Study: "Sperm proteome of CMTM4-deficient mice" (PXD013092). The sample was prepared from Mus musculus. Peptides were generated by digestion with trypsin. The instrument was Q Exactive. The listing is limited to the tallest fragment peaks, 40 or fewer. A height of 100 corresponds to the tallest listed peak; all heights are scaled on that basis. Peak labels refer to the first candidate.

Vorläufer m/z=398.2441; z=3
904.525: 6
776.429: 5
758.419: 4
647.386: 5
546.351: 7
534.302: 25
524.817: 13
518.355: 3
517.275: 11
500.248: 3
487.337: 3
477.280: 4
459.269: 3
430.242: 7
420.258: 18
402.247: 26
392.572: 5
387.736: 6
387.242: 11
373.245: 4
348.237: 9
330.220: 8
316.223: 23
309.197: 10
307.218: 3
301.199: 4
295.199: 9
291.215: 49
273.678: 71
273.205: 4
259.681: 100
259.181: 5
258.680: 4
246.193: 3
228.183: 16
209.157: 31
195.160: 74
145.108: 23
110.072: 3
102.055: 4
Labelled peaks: {"y1": 291.215, "y2": 420.258, "y3": 477.280, "y5": 647.386, "y6": 776.429, "b1 2+": 209.157, "b2": 546.351, "b2 2+": 273.678, "b3 2+": 309.197, "b5 2+": 387.242, "y1-H2O": 273.205, "y2-H2O": 402.247, "y3-H2O": 459.269, "y6-H2O": 758.419, "a2": 518.355, "prec-NH3 3+": 392.572, "immonium E": 102.055, "intact tag": 145.108}
Assignment: [+144.1021]-K[+144.1021]EAVGEK[+144.1021]
Assignment confidence: 90%
Next best: nothing close
Chemical formula: C44[13C]9H93N12[15N]3O15
Theoretical neutral mass: 1191.7189 Da
Error: -7.0 ppm
Organism: Mus musculus
Peptide ends: one end was not made by the enzyme
Stretches of unproven order: none